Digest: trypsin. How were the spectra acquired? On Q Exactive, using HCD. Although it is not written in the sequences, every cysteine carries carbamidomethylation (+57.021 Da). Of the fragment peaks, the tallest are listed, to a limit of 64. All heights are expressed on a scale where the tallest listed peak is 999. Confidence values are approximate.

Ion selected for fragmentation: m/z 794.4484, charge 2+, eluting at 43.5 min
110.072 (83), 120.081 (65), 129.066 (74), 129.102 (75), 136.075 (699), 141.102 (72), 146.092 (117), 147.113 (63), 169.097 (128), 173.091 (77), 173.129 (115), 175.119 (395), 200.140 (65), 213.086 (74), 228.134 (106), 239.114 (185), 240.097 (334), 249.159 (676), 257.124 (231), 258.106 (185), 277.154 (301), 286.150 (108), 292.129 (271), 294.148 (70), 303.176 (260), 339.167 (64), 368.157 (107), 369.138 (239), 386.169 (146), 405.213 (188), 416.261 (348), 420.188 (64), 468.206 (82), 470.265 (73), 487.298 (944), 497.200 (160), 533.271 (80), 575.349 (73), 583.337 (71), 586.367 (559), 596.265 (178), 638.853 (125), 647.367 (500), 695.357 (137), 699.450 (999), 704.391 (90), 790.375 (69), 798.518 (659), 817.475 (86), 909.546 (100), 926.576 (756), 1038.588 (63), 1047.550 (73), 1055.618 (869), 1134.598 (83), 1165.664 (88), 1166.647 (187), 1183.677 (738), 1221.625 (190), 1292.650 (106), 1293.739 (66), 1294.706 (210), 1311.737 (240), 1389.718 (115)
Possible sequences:
- IYQQEQVLVALQR (50%)
- LYQQEQVLVALQR (50%)
Mass alone cannot separate the I and L versions.
Neutral mass: 1586.882 Da
Peak labels, taking the likeliest candidate:
175.12	y1
303.18	y2
416.26	y3
487.30	y4
586.37	y5
699.45	y6
798.52	y7
926.58	y8
1055.62	y9
1183.68	y10
1311.74	y11
277.15	b2
405.21	b3
533.27	b4
790.38	b6
286.15	y2-17
909.55	y8-17
1038.59	y9-17
1165.66	y10-18
1166.65	y10-17
583.34	y10-18^2+
1294.71	y11-17
647.37	y11-18^2+
249.16	a2
200.14	int(QV-28)
228.13	int(QV)
240.10	int(QE-18)
257.12	int(QQ)
258.11	int(QE)
292.13	int(YQ)
368.16	int(QQE-18)
386.17	int(QQE)
420.19	int(YQQ)
136.08	immonium Y